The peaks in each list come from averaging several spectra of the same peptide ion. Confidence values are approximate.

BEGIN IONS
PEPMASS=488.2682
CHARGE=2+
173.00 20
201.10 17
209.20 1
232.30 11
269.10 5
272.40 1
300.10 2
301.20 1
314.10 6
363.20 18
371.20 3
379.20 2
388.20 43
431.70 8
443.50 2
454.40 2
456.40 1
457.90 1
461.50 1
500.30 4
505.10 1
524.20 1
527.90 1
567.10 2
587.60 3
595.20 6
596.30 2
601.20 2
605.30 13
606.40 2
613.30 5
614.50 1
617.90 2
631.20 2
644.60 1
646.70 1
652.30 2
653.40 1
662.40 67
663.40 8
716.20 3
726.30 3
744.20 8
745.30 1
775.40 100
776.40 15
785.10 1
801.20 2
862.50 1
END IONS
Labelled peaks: 232.30 = y_2 +GR, 363.20 = y_3 +M, 605.30 = y_5 +EL, 662.40 = y_6 +G, 775.40 = y_7 +I, 388.20 = y_7++, 201.10 = b_2 +SI, 314.10 = b_3 +I, 371.20 = b_4 +G, 500.30 = b_5 +E, 613.30 = b_6 +L, 595.20 = b_6-H2O, 726.30 = b_7-H2O, 173.00 = a_2, 596.30 = b_6-H2O isotope, 606.40 = y_5 isotope, 663.40 = y_6 isotope, 776.40 = y_7 isotope
Peptide call: SIIGELMGR
Reliability: 99%
Mods: none
Molecular formula: C41H74N12O13S
Theoretical neutral mass: 974.5219 Da
Protein's organism: Schizosaccharomyces pombe
Stretches of unproven order: S1-I2, G8-R9

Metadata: This one is from Schizosaccharomyces pombe. Tandem mass spectra were obtained by CID. Fragments were measured at unit resolution, so match them within 0.5 m/z.